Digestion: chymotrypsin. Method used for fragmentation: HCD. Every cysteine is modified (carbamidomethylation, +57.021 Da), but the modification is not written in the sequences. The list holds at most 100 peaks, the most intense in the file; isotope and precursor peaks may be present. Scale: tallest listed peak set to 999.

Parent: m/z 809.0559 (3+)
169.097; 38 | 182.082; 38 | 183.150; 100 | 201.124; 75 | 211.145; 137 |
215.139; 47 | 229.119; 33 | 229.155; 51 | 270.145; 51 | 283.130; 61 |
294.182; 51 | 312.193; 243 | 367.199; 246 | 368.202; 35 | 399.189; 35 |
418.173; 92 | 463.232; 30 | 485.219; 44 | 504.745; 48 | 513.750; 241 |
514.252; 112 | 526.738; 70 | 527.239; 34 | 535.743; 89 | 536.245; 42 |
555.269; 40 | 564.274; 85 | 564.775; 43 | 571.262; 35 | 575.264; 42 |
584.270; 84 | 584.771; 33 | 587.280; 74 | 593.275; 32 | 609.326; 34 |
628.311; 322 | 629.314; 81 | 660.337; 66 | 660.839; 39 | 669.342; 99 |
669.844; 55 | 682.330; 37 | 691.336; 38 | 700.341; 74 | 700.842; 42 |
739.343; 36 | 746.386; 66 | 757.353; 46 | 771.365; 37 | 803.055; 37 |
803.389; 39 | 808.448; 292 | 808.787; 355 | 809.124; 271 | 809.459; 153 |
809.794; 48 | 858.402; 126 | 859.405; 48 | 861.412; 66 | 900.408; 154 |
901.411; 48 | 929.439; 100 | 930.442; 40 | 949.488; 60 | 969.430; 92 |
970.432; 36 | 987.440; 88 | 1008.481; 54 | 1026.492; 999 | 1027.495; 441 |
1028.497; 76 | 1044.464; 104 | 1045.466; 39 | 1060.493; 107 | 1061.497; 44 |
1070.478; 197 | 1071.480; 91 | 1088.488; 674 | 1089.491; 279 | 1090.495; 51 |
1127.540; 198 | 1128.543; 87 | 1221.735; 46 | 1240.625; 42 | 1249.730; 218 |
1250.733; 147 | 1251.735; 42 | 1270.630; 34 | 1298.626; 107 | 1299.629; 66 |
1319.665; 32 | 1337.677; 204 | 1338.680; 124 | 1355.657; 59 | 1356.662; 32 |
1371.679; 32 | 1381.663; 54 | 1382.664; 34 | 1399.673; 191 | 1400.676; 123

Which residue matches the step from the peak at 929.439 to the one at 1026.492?
The spacing of 97.053 matches proline (P), whose residue mass is 97.053.

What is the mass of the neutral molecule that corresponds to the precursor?
First m/z − 1.00728, then × 3: 2424.146 Da.

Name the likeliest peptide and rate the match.
DLSRDPSESTPLTPATEPLHDF
Chance of being right: 0.99
Competing matches: none close

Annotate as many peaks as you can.
169.097 -> internal-PA | 183.150 -> internal-PL-CO | 201.124 -> a2 | 211.145 -> internal-PL | 215.139 -> internal-LT | 229.119 -> b2 | 270.145 -> internal-TPA | 294.182 -> internal-TPL-H2O | 312.193 -> internal-TPL | 399.189 -> internal-PATE | 418.173 -> y3 | 463.232 -> internal-PLHD | 485.219 -> b9-H2O++ | 504.745 -> y9-H2O++ | 513.750 -> y9++ | 514.252 -> y9++ isotope | 535.743 -> b10-H2O++ | 536.245 -> b10-H2O++ isotope | 555.269 -> y10-H2O++ | 564.274 -> y10++ | 564.775 -> y10++ isotope | 584.270 -> b11-H2O++ | 584.771 -> b11-H2O++ isotope | 587.280 -> b5 | 593.275 -> b11++ | 609.326 -> internal-PATEPL | 628.311 -> y5 | 629.314 -> y5 isotope | 660.337 -> y12-H2O++ | 660.839 -> y12-H2O++ isotope | 669.342 -> y12++ | 669.844 -> y12++ isotope | 691.336 -> b13-H2O++ | 700.341 -> b13++ | 700.842 -> b13++ isotope | 739.343 -> y6-H2O | 757.353 -> y6 | 771.365 -> b7 | 803.055 -> precursor-H2O+++ | 803.389 -> precursor-H2O+++ isotope | 858.402 -> y7 | 859.405 -> y7 isotope | 900.408 -> b8 | 901.411 -> b8 isotope | 929.439 -> y8 | 930.442 -> y8 isotope | 969.430 -> b9-H2O | 970.432 -> b9-H2O isotope | 987.440 -> b9 | 1008.481 -> y9-H2O | 1026.492 -> y9 | 1027.495 -> y9 isotope | 1028.497 -> y9 2nd isotope | 1060.493 -> a10 | 1061.497 -> a10 isotope | 1070.478 -> b10-H2O | 1071.480 -> b10-H2O isotope | 1088.488 -> b10 | 1089.491 -> b10 isotope | 1090.495 -> b10 2nd isotope | 1127.540 -> y10 | 1128.543 -> y10 isotope | 1240.625 -> y11 | 1270.630 -> a12 | 1298.626 -> b12 | 1299.629 -> b12 isotope | 1319.665 -> y12-H2O | 1337.677 -> y12 | 1338.680 -> y12 isotope | 1371.679 -> a13 | 1381.663 -> b13-H2O | 1382.664 -> b13-H2O isotope | 1399.673 -> b13 | 1400.676 -> b13 isotope

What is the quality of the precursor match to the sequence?
Against the calculated m/z of 809.0554, the error is +0.6 ppm.

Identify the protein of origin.
Arylsulfatase F (ARSF, P54793), residues 508 to 529.

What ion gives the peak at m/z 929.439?
m/z 929.439 = y8; the last 8 residues (ATEPLHDF), charge 1+.

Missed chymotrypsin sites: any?
Count: 3. Location: after L2, L12 and L19.